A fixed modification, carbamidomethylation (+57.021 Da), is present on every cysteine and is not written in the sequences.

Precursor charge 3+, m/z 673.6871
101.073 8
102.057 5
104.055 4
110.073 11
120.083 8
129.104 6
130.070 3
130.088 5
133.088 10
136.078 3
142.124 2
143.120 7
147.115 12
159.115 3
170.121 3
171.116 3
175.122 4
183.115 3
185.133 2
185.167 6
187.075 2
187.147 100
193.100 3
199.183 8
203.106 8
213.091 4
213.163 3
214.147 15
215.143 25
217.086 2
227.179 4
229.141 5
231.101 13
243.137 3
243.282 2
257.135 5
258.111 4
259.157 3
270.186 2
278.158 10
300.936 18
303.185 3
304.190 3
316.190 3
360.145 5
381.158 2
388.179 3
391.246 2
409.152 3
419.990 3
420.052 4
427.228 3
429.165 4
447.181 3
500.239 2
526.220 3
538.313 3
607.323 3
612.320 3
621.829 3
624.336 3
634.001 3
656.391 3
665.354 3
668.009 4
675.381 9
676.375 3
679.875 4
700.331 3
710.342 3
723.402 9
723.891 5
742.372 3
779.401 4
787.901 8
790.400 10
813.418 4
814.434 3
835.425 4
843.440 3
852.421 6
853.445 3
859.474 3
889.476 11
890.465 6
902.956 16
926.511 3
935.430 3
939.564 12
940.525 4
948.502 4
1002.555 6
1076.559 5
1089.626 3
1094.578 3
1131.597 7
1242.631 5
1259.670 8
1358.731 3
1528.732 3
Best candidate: TLTEESVQEIVDHFIMK - very strong, 99%
Mods: none | Chemical formula: C89H143N21O30S | Precursor mass error: +18.0 ppm | Bond coverage: 14 of 16 | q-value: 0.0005 | Order not fixed by the main ion series: T1-L2, E5-S6
Peak identities:
- 101.07: immonium Q
- 102.06: immonium E
- 104.06: immonium M
- 110.07: immonium H
- 120.08: immonium F
- 129.10: y1-18
- 130.09: y1-17
- 147.12: y1
- 185.17: IV-28 internal
- 187.15: a2
- 203.11: TE-28 internal
- 213.09: TE-18 internal
- 213.16: IV internal
- 215.14: b2
- 217.09: ES internal
- 231.10: TE internal
- 243.14: EI internal
- 258.11: QE internal
- 278.16: y2
- 316.19: b3
- 360.15: TEE internal
- 391.25: y3
- 427.23: b4-18
- 447.18: TEES internal
- 538.31: y4
- 621.83: y10-17^2
- 668.01: prec-17^3
- 675.38: y5
- 679.88: y11^2
- 742.37: b7-18
- 779.40: y13-17^2
- 787.90: y13^2
- 790.40: y6
- 843.44: y14-18^2
- 852.42: y14^2
- 889.48: y7
- 902.96: y15^2
- 1002.56: y8
- 1131.60: y9
- 1242.63: y10-17
- 1259.67: y10
- 1358.73: y11

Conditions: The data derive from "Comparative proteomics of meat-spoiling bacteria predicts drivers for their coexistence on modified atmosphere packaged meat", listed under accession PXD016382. Recorded for this sample: material: bacterial cells; medium: meat simulation medium; time: exponential growth phase. The sample was digested using trypsin. Spectra were recorded on Q Exactive HF-X using HCD fragmentation.